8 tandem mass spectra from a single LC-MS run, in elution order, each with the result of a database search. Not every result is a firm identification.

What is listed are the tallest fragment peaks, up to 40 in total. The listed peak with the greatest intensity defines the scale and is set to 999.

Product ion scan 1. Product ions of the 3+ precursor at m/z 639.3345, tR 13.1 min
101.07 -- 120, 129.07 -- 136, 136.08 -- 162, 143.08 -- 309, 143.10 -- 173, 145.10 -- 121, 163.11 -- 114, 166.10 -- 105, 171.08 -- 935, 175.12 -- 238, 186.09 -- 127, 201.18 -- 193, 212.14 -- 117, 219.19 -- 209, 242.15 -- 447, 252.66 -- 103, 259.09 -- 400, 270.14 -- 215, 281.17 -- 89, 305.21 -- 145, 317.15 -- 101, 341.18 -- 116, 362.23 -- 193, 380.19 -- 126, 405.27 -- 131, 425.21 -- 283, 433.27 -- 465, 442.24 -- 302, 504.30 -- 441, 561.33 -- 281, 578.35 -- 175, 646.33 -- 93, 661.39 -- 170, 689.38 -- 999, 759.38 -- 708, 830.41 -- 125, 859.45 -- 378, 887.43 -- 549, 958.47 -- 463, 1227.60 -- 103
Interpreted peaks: 175.12 y1 +R, 442.24 y4 +P(ox)GP, 646.33 y6 +GF, 759.38 y7 +P(ox), 380.19 y7^2+, 830.41 y8 +A, 887.43 y9 +G, 958.47 y10 +A, 1227.60 y13 +P(ox)GV, 362.23 b1 +(itraq8)-G, 433.27 b2 +A, 504.30 b3 +A, 561.33 b4 +G, 689.38 b5 +Q, 859.45 b7 +P(ox)G, 425.21 y4-NH3, 405.27 a2, 661.39 a5, 129.07 internal-AG, 143.08 internal-AA, 171.08 internal-P(ox)G, 186.09 internal-GQ, 270.14 internal-P(ox)GV, 341.18 internal-P(ox)GVA, 101.07 imm(Q)
Call: (itraq8)-GAAGQP(ox)GVAGAP(ox)GFP(ox)GPR
Posterior probability: 70%
Other candidates: something unlisted 30%

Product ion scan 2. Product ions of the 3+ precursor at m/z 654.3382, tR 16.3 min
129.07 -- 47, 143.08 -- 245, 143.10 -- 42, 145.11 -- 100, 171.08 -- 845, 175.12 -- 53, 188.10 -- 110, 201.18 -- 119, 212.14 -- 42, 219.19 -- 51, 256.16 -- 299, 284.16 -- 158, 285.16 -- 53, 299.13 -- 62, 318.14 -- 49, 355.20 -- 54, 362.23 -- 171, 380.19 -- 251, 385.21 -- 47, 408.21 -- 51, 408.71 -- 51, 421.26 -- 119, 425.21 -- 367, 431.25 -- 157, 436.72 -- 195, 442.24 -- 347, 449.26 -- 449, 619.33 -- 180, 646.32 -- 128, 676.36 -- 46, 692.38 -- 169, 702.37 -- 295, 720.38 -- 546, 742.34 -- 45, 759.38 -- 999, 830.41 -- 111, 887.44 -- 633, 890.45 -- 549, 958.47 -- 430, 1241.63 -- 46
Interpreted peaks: 175.12 y1 +R, 442.24 y4 +P(ox)GP, 646.32 y6 +GF, 759.38 y7 +P(ox), 380.19 y7^2+, 830.41 y8 +A, 887.44 y9 +G, 958.47 y10 +A, 1241.63 y13 +P(ox)GI, 362.23 b1 +(itraq8)-G, 449.26 b2 +S, 619.33 b4 +P(ox)G, 720.38 b5 +T, 890.45 b7 +P(ox)G, 425.21 y4-NH3, 742.34 y7-NH3, 431.25 b2-H2O, 702.37 b5-H2O, 421.26 a2, 129.07 internal-AG, 143.08 internal-P(ox)G-CO, 171.08 internal-P(ox)G, 284.16 internal-P(ox)GI, 299.13 internal-GAP(ox)G, 318.14 internal-P(ox)GF, 355.20 internal-P(ox)GIA, 385.21 internal-TP(ox)GI
Call: (itraq8)-GSP(ox)GTP(ox)GIAGAP(ox)GFP(ox)GPR
Posterior probability: 70%
Other candidates: something unlisted 30%

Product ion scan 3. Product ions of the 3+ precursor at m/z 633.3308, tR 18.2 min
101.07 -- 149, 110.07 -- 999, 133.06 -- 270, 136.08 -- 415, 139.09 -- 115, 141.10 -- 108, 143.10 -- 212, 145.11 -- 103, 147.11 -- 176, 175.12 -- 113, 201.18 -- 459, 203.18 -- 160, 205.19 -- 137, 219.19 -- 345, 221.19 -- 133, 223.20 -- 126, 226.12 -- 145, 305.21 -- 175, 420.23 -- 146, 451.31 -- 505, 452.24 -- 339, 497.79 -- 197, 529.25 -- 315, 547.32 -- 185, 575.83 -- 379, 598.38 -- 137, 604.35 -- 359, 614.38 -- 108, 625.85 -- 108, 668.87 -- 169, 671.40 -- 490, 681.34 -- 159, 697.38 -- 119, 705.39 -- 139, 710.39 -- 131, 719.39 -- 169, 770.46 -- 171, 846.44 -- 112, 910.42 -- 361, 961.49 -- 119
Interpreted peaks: 451.31 y1 +K(itraq8), 671.40 y3 +GY, 770.46 y4 +V, 452.24 b1 +(itraq8)-M(ox), 681.34 b3 +TQ, 910.42 b5 +NN(deam), 101.07 imm(Q), 136.08 imm(Y), 305.21 whole tag
Call: (itraq8)-M(ox)TQNN(deam)FAVGYK(itraq8)
Posterior probability: 65%
Other candidates: (itraq8)-M(ox)TQN(deam)NFAVGYK(itraq8) 25%

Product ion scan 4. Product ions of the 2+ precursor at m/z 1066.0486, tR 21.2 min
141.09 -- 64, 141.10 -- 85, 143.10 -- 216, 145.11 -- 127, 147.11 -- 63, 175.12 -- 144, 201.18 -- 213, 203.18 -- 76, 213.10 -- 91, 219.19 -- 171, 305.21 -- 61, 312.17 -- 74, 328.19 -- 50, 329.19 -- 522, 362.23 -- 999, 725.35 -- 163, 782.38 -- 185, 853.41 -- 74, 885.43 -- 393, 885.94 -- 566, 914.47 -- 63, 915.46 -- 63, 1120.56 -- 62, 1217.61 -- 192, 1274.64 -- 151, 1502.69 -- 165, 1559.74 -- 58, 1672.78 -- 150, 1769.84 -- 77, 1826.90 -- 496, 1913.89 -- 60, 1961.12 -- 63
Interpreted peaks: 175.12 y1 +R, 329.19 y3 +PG, 725.35 y7, 782.38 y8 +G, 853.41 y9 +A, 1120.56 y12 +PGL, 1217.61 y13 +P, 1274.64 y14 +G, 1559.74 y17 +GPM, 1672.78 y18 +P(ox), 1769.84 y19 +P, 885.43 y19^2+, 362.23 b1 +(itraq8)-G, 914.47 b7, 312.17 y3-NH3, 305.21 whole tag, 885.94 y19^2+ isotope
Call: (itraq8)-GPP(ox)GPMGPPGLAGPP(ox)GEPGR
Posterior probability: 65%
Other candidates: something unlisted 35%

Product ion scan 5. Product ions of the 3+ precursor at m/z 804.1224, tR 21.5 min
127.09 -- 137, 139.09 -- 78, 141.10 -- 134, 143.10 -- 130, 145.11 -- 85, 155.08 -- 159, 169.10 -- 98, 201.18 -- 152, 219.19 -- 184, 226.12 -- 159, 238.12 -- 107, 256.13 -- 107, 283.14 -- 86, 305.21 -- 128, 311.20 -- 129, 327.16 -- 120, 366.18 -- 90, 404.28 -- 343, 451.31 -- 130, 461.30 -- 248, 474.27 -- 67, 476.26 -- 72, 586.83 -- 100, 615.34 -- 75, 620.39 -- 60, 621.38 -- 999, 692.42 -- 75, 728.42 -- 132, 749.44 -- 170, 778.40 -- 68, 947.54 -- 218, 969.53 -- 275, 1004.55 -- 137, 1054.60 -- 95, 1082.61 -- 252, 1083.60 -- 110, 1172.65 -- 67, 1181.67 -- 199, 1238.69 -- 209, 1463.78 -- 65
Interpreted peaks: 451.31 y1 +K(itraq8), 621.38 y3 +P(ox)G, 311.20 y3^2+, 692.42 y4 +A, 749.44 y5 +G, 947.54 y7 +PT, 474.27 y7^2+, 1004.55 y8 +G, 1172.65 y10 +PA, 586.83 y10^2+, 615.34 y11^2+ +G, 404.28 b1 +(itraq8)-V, 461.30 b2 +G, 728.42 b5 +PP(ox)G, 969.53 b8 +PSG, 1082.61 b9 +I, 1181.67 b10 +V, 1238.69 b11 +G, 1054.60 a9, 127.09 internal-GP-CO, 141.10 internal-PA-CO, 155.08 internal-GP, 169.10 internal-PA, 226.12 internal-GPA, 238.12 internal-GPT-H2O, 256.13 internal-GPT, 283.14 internal-GPAG, 327.16 internal-AGPT, 305.21 whole tag
Call: (itraq8)-VGPP(ox)GPSGIVGPAGPTGAP(ox)GK(itraq8)
Posterior probability: 70%
Other candidates: something unlisted 30%

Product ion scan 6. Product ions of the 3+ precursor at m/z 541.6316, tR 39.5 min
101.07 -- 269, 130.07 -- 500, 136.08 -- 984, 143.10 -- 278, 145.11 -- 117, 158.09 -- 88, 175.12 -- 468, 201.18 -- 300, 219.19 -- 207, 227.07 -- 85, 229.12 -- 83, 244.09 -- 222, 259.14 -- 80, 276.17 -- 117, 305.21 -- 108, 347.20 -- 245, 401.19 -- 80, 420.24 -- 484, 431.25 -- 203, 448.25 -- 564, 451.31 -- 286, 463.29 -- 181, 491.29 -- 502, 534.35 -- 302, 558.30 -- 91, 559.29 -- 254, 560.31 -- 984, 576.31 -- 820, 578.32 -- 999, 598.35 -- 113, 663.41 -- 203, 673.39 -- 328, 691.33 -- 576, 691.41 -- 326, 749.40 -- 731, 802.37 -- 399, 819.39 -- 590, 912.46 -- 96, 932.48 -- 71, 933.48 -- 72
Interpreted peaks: 175.12 y1 +R, 276.17 y2 +T, 347.20 y3 +A, 448.25 y4 +T, 576.31 y5 +Q, 691.33 y6 +N(deam), 819.39 y7 +Q, 932.48 y8 +L, 491.29 b1 +(itraq8)-W, 578.32 b2 +S, 691.41 b3 +L, 158.09 y1-NH3, 259.14 y2-NH3, 558.30 y5-H2O, 559.29 y5-NH3, 802.37 y7-NH3, 401.19 y7-H2O^2+, 560.31 b2-H2O, 673.39 b3-H2O, 463.29 a1, 663.41 a3, 244.09 internal-QN(deam), 101.07 imm(Q), 933.48 y8 isotope
Call: (itraq8)-WSLLQN(deam)QTATR
Posterior probability: 99%
Chemical formula: C64[13C]7H115N20[15N]O22
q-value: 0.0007
Stretches of unproven order: none

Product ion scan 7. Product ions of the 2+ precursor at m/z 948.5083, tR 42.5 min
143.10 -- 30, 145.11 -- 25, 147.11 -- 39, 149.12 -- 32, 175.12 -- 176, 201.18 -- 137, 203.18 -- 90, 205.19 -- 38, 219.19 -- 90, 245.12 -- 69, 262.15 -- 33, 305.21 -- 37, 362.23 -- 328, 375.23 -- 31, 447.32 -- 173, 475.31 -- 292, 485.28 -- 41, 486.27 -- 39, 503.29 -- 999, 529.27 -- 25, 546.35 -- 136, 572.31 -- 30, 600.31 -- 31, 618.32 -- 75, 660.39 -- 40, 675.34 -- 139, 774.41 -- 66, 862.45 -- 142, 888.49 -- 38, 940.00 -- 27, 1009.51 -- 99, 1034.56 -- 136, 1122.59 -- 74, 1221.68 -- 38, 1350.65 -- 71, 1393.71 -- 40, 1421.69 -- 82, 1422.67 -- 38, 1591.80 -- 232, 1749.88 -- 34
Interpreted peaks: 175.12 y1 +R, 262.15 y2 +S, 375.23 y3 +L, 503.29 y4 +Q, 618.32 y5 +N(deam), 675.34 y6 +G, 774.41 y7 +V, 1034.56 y9 +FL, 1350.65 y12 +NSD, 1421.69 y13 +A, 362.23 b1 +(itraq8)-G, 475.31 b2 +L, 546.35 b3 +A, 660.39 b4 +N, 862.45 b6 +SD, 1009.51 b7 +F, 1122.59 b8 +L, 1221.68 b9 +V, 1393.71 b11 +GN(deam), 245.12 y2-NH3, 485.28 y4-H2O, 486.27 y4-NH3, 600.31 y5-H2O, 447.32 a2, 940.00 p-NH3^2+, 305.21 whole tag
Call: (itraq8)-GLANSDFLVGN(deam)QLSR
Posterior probability: 99%
Chemical formula: C75[13C]7H134N23[15N]O27
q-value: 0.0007
Stretches of unproven order: S5-D6

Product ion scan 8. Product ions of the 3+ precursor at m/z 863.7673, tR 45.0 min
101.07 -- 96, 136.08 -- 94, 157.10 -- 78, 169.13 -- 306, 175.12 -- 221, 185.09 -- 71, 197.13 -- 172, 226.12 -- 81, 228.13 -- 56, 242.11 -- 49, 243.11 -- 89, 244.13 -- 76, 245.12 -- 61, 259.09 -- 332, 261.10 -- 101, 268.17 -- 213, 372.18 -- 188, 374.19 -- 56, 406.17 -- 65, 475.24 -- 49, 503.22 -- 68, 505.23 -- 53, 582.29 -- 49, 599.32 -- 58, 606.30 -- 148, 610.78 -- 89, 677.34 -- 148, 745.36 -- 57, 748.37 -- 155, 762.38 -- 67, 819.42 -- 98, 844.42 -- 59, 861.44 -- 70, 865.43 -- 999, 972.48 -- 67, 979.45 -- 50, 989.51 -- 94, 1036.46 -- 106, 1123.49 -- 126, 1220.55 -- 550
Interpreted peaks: 175.12 y1 +R, 606.30 y5, 677.34 y6 +A, 748.37 y7 +A, 819.42 y8 +A, 979.45 y9 +C(cam), 1036.46 y10 +G, 1123.49 y11 +S, 1220.55 y12 +P, 610.78 y12^2+, 244.13 b3 +AAT, 599.32 b6 +LNQ, 762.38 b7 +Y, 861.44 b8 +V, 989.51 b9 +Q, 226.12 b3-H2O, 582.29 b6-NH3, 844.42 b8-NH3, 972.48 b9-NH3, 157.10 internal-PS-CO, 169.13 internal-PV-CO, 185.09 internal-PS, 197.13 internal-PV, 228.13 internal-LN, 242.11 internal-PSG, 243.11 internal-NQ, 268.17 internal-PVA, 406.17 internal-NQY, 101.07 imm(Q), 136.08 imm(Y)
Call: AATLNQYVQPVALPSGC(cam)AAAGTLC(cam)R
Posterior probability: 99%
Chemical formula: C110H181N33O35S2
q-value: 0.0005
Stretches of unproven order: A1-T3, L4-Q6, P10-L13, G21-C24

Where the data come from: Origin (species): Ctenopharyngodon idella. Protein extraction, trypsin digestion, iTRAQ 8-plex labelling (119, 121), strong cation exchange fractionation into 12 fractions, C18 desalting, nano-LC-MS/MS. The enzyme used for digestion was trypsin. Data were collected on Q Exactive.